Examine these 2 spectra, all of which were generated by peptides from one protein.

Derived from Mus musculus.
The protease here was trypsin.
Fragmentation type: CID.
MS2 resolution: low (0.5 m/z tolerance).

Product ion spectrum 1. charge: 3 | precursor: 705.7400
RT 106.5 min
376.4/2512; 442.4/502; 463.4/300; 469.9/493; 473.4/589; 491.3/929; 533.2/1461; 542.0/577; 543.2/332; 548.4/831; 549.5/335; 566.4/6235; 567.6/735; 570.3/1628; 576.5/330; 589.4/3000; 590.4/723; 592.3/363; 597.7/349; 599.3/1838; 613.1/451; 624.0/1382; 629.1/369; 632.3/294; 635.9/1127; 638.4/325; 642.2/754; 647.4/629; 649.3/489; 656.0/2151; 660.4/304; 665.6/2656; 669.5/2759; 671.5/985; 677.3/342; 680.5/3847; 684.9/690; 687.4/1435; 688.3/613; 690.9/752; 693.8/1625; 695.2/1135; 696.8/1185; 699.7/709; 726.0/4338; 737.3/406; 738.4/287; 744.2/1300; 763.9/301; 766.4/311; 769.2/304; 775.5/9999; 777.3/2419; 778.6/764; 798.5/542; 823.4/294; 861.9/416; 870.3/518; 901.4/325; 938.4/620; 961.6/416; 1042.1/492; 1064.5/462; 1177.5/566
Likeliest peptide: [+229.1629]-VIFPGTGYLC[+57.0215]LVW[+3.9949]K[+229.1629]
P(correct): 90%
Other possibilities: n/a
Fragment matches: 376.4 -> y1+ | 442.4 -> b2+ | 533.2 -> b8++ | 548.4 -> y2-H2O+ | 566.4 -> y2+ | 589.4 -> b3+ or b9++ | 665.6 -> y3+ | 669.5 -> b10++ | 687.4 -> y9++ | 726.0 -> b11++ | 775.5 -> b12++ | 778.6 -> y4+

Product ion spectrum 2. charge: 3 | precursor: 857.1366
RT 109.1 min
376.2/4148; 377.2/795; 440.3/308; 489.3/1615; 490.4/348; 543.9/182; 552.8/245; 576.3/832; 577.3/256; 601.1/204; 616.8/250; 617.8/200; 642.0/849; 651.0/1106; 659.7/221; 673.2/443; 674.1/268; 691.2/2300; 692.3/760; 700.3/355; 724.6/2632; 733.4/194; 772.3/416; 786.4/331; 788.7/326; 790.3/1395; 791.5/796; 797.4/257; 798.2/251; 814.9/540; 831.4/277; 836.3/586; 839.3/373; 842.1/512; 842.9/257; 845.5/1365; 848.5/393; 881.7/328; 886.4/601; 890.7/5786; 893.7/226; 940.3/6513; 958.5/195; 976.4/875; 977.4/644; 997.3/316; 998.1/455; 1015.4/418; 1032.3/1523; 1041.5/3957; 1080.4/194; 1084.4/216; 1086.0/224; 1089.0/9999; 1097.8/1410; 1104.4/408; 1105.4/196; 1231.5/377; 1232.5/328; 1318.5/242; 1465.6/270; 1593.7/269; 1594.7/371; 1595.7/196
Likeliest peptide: [+229.1629]-PIFLSVEDTSFQWVDSLK[+229.1629]
P(correct): 99%
Other possibilities: n/a
Fragment matches: 376.2 -> y1+ | 377.2 -> y1+ iso1 | 489.3 -> y2+ | 490.4 -> y2+ iso1 | 552.8 -> y7++ | 576.3 -> y3+ | 577.3 -> y3+ iso1 | 651.0 -> b10-H2O++ | 659.7 -> b10++ | 673.2 -> y4-H2O+ | 691.2 -> y4+ | 692.3 -> y4+ iso1 | 700.3 -> b4+ | 724.6 -> b11-H2O++ or b11-NH3++ | 772.3 -> y5-H2O+ | 790.3 -> y5+ | 797.4 -> b12++ | 886.4 -> b6+ | 890.7 -> b13++ | 940.3 -> b14++ | 976.4 -> y6+ | 977.4 -> y6+ iso1 | 1015.4 -> b7+ | 1032.3 -> b16-H2O++ or b16-NH3++ | 1041.5 -> b16++ | 1089.0 -> b17-H2O++ or b17-NH3++ | 1097.8 -> b17++ | 1104.4 -> y7+ | 1105.4 -> y7+ iso1 | 1231.5 -> b9+ | 1232.5 -> b9+ iso1 | 1318.5 -> b10+ | 1465.6 -> b11+ | 1593.7 -> b12+

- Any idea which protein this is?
  Fatty acid synthase (Fasn, P19096).